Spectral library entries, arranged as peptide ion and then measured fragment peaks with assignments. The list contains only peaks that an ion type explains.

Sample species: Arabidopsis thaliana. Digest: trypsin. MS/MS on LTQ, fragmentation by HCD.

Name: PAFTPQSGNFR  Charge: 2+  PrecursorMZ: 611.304
  mz = 120.081; intensity = 124; assignment = F immonium
  mz = 141.102; intensity = 381; assignment = a2
  mz = 169.097; intensity = 770; assignment = b2
  mz = 175.118; intensity = 49; assignment = y1
  mz = 216.098; intensity = 34; assignment = int. QS
  mz = 219.112; intensity = 25; assignment = int. AF
  mz = 221.128; intensity = 63; assignment = int. FT-CO
  mz = 226.118; intensity = 35; assignment = int. PQ
  mz = 249.122; intensity = 54; assignment = int. FT
  mz = 316.165; intensity = 359; assignment = b3
  mz = 389.217; intensity = 48; assignment = a4
  mz = 399.202; intensity = 128; assignment = b4-H2O
  mz = 403.198; intensity = 177; assignment = y7^2+
  mz = 417.211; intensity = 139; assignment = b4
  mz = 444.719; intensity = 37; assignment = y8-H2O^2+
  mz = 453.726; intensity = 33; assignment = y8^2+
  mz = 493.251; intensity = 30; assignment = y4
  mz = 518.255; intensity = 45; assignment = y9-H2O^2+
  mz = 580.286; intensity = 77; assignment = y5
  mz = 602.298; intensity = 74; assignment = p-H2O^2+
  mz = 708.337; intensity = 69; assignment = y6
  mz = 788.371; intensity = 51; assignment = y7-NH3
  mz = 805.393; intensity = 999; assignment = y7
  mz = 906.441; intensity = 220; assignment = y8
  mz = 1053.508; intensity = 267; assignment = y9
  mz = 1124.536; intensity = 125; assignment = y10
Certainty: confident

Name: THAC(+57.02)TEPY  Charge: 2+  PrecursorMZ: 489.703
  mz = 102.055; intensity = 92; assignment = E immonium
  mz = 110.071; intensity = 267; assignment = H immonium
  mz = 136.076; intensity = 121; assignment = Y immonium
  mz = 182.080; intensity = 46; assignment = y1
  mz = 239.114; intensity = 302; assignment = b2
  mz = 279.134; intensity = 999; assignment = y2
  mz = 310.150; intensity = 198; assignment = b3
  mz = 470.181; intensity = 70; assignment = b4
  mz = 553.219; intensity = 87; assignment = b5-H2O
  mz = 672.274; intensity = 53; assignment = a6
  mz = 682.258; intensity = 99; assignment = b6-H2O
  mz = 700.271; intensity = 156; assignment = b6
Certainty: confident

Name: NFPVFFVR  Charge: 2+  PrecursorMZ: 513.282
  mz = 120.081; intensity = 755; assignment = F immonium
  mz = 169.133; intensity = 359; assignment = int. PV-CO
  mz = 175.118; intensity = 142; assignment = y1
  mz = 197.128; intensity = 226; assignment = int. PV
  mz = 234.123; intensity = 999; assignment = a2
  mz = 257.159; intensity = 30; assignment = y2-NH3
  mz = 262.118; intensity = 110; assignment = b2
  mz = 344.198; intensity = 62; assignment = int. FPV
  mz = 359.172; intensity = 30; assignment = b3
  mz = 382.726; intensity = 206; assignment = y6^2+
  mz = 404.227; intensity = 29; assignment = y3-NH3
  mz = 421.255; intensity = 90; assignment = y3
  mz = 491.263; intensity = 37; assignment = int. FPVF
  mz = 551.297; intensity = 31; assignment = y4-NH3
  mz = 568.324; intensity = 473; assignment = y4
  mz = 667.391; intensity = 215; assignment = y5
  mz = 747.416; intensity = 38; assignment = y6-NH3
  mz = 764.444; intensity = 970; assignment = y6
Certainty: confident